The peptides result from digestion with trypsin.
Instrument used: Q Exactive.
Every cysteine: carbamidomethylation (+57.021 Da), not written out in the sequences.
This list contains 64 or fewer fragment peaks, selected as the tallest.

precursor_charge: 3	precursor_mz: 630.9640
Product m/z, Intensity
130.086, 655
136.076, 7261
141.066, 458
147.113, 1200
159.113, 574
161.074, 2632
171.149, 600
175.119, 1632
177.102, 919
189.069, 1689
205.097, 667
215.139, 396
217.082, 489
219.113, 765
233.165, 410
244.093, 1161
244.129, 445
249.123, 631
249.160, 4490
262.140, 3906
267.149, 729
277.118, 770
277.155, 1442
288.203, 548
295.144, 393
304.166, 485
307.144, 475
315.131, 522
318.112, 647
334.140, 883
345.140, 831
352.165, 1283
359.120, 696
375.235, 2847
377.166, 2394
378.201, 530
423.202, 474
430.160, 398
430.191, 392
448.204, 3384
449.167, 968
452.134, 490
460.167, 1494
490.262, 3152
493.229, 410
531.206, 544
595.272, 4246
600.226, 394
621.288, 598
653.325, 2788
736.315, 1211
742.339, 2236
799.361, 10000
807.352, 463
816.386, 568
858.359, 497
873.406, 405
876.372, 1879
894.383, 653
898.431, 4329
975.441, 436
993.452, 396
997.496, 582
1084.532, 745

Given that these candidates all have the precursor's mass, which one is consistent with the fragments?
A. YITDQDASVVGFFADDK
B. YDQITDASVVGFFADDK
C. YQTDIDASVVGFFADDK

A
Matched ions (b and y): 18 for A, 15 for B and 15 for C.

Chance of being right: 99%
Assigned peaks: 147.113 is y1+, 262.140 is y2+, 377.166 is y3+, 448.204 is y4+, 595.272 is y5+, 742.339 is y6+, 799.361 is y7+, 898.431 is y8+, 997.496 is y9+, 1084.532 is y10+, 277.155 is b2+, 378.201 is b3+, 493.229 is b4+, 621.288 is b5+, 736.315 is b6+, 807.352 is b7+, 894.383 is b8+, 993.452 is b9+, 130.086 is y1-NH3+, 244.129 is y2-H2O+, 430.191 is y4-H2O+, 876.372 is b8-H2O+, 975.441 is b9-H2O+, 249.160 is a2+, 177.102 is GF-CO internal, 205.097 is GF internal, 215.139 is IT internal, 217.082 is TD internal, 219.113 is FA internal, 244.093 is DQ internal, 267.149 is FF-CO internal, 295.144 is FF internal, 304.166 is VGF internal, 315.131 is QDA internal, 334.140 is FAD internal, 345.140 is TDQ internal, 352.165 is GFF internal, 359.120 is DQD internal, 423.202 is GFFA internal, 430.160 is DQDA internal, 449.167 is FADD internal, 460.167 is TDQD internal, 136.076 is Y immonium